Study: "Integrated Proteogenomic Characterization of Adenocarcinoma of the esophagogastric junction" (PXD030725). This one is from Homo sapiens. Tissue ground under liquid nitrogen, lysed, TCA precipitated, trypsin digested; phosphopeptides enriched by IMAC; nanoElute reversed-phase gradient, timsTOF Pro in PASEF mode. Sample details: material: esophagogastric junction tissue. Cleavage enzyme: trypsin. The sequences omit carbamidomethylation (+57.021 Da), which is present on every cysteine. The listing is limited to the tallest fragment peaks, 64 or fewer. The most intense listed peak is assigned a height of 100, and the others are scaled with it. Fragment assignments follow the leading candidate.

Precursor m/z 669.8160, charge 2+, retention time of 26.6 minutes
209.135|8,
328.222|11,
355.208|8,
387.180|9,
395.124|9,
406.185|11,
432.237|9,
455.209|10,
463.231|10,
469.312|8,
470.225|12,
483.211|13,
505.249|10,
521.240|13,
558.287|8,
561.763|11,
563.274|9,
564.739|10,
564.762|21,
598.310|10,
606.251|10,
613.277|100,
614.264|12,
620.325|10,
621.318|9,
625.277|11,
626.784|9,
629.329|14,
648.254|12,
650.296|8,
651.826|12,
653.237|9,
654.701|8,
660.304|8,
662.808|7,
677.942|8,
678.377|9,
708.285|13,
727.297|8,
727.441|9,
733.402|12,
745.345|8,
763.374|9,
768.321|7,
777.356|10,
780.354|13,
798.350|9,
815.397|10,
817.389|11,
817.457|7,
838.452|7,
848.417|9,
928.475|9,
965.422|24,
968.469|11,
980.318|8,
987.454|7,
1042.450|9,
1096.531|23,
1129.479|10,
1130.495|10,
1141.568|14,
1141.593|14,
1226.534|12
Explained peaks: 406.185 y3 | 483.211 y8^2 | 564.739 y9^2 | 613.277 y10^2 | 620.325 y5 | 780.354 y6 | 965.422 y8 | 987.454 b9-17
Best candidate: IPYGQCTIACR (prob. 0.99)
Modified residues: only the fixed ones
Chemical formula: C56H91N17O17S2
Mass error: -3.4 ppm
Intensity explained: 25%
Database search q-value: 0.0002
Taxon: Homo sapiens
Precursor neutral mass: 1337.617 Da
Residues whose order the peaks leave open: G4-Q5, T7-I8, A9-R11